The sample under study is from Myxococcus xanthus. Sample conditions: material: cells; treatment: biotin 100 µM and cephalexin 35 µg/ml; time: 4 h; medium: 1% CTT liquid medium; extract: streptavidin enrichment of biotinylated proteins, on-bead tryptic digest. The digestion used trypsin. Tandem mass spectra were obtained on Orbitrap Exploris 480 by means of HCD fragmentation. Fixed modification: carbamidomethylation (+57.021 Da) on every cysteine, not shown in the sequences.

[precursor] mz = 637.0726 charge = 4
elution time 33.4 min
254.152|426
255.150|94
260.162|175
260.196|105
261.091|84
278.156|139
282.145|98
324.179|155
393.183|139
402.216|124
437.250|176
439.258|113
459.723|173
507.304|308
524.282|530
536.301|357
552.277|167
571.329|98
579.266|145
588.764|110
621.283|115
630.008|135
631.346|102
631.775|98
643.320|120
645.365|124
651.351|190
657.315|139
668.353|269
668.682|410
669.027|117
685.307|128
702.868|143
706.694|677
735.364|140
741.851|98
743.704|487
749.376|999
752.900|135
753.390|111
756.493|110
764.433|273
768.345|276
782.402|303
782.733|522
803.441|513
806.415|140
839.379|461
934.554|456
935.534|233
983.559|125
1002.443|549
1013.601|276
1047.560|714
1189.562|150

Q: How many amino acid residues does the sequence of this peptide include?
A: 22 amino acid residues.

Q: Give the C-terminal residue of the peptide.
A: Arginine, R.

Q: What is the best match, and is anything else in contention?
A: EAVQDDRVEVDAFHGLLVDYVR
Assignment confidence: 0.99

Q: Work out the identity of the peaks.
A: 437.250 y(3), 552.277 y(4), 651.351 y(5), 764.433 y(6), 439.258 y(7)^2+, 536.301 y(9)^2+, 645.365 y(11)^2+, 702.868 y(12)^2+, 630.008 y(16)^3+, 668.353 y(17)^3+, 706.694 y(18)^3+, 749.376 y(19)^3+, 782.402 y(20)^3+, 282.145 b(3)-H2O, 668.682 y(17)^3+ isotope, 782.733 y(20)^3+ isotope

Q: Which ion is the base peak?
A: The signal at m/z 749.376 corresponds to y(19)^3+, namely the last 19 residues (QDDRVEVDAFHGLLVDYVR), charge 3+.

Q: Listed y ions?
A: y3, y4, y5, y6, y7, y9, y11, y12, y16, y17, y18, y19 and y20.

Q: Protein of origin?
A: Phosphopantetheine adenylyltransferase (coaD, A0A7Y4MU90), residues 56 to 77.